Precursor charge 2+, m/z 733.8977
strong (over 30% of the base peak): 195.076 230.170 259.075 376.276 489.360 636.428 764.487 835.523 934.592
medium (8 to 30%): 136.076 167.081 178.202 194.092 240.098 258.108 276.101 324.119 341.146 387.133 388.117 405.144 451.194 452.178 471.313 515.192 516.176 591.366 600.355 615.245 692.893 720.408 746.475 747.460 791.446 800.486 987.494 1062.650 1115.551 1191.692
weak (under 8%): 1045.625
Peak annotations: 835.52 y5, 376.28 y1, 636.43 y3, 489.36 y2, 259.08 b2-NH3, 764.49 y4, 230.17 tag ion, 934.59 y6, 405.14 b3, 388.12 b3-NH3, 747.46 y4-NH3, 516.18 b4-NH3, 1191.69 y8, 240.10 int. EQ-H2O, 258.11 int. EQ, 515.19 b4-H2O, 387.13 b3-H2O, 1062.65 y7, 615.25 b5-NH3, 341.15 b3-CH4SO, 276.10 b2, 746.48 y4-H2O, 1045.63 y7-NH3
Likeliest peptide: QM[+15.9949]EQVAQFLK[+229.1629]
Est. probability: 99%
Runners-up: nothing close
Modifications: oxidation on M2 and a TMT 6/10/11-plex tag on K10 | Calculated monoisotopic mass: 1465.7802 Da | Precursor error: +0.4 ppm | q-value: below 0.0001 | Protein: Transgelin (Tagln, P37804) | Residues: 90-99 | Neutral mass: 1465.781 Da | Order taken from the database: Q1-M2

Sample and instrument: The sample under study is from Mus musculus. Conditions of this sample: run type: fraction series; material: liver; genotype: Hlcs floxed; time: 24 h fasted; tmt mix: eGFP-injected control and iCre-injected Hlcs liver knockout; fraction: 17. The digesting enzyme was trypsin. Spectra were acquired by HCD fragmentation; the instrument was Orbitrap Fusion Lumos.